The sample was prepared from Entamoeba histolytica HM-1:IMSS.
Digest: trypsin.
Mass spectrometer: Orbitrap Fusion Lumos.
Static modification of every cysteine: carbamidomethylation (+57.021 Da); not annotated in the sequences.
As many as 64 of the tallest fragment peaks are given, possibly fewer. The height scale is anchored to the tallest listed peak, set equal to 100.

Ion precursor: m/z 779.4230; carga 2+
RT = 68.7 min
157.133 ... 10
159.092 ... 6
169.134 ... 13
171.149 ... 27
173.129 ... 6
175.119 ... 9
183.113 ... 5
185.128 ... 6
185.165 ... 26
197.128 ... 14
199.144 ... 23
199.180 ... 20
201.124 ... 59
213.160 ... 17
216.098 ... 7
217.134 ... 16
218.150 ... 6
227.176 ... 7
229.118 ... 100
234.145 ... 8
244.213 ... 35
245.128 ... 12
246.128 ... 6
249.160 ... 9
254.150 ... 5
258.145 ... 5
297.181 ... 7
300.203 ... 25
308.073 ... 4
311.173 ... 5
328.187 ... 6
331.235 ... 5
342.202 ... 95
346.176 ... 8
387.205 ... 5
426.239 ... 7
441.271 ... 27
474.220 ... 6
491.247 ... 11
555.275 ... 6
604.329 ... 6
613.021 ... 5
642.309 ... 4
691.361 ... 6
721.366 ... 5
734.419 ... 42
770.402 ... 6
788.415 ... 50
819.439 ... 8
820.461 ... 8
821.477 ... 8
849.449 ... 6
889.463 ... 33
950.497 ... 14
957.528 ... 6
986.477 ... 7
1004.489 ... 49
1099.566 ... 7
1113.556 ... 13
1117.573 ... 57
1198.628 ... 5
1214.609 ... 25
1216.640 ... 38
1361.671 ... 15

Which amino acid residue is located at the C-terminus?
K = lysine.

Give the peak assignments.
185.17 internal-IV-CO; 199.18 internal-LI-CO; 201.12 a(2); 213.16 internal-IV; 227.18 internal-LI; 229.12 b(2); 234.15 y(2); 328.19 internal-VID; 342.20 b(3); 441.27 b(4); 474.22 y(4)-NH3; 491.25 y(4); 555.28 internal-PSLQE; 604.33 y(5); 642.31 internal-PSLQES; 691.36 y(6); 788.42 y(7); 889.46 y(8); 986.48 y(9)-H2O; 1004.49 y(9); 1099.57 y(10)-H2O; 1117.57 y(10); 1198.63 y(11)-H2O; 1216.64 y(11)

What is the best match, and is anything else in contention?
DLIVIDTPSLQESK
Confidence: almost certain, 99%

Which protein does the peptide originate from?
AIG1 family protein, putative (EHI_195260, C4MB96), residues 60 to 73; number of other genes with the same peptide: 4.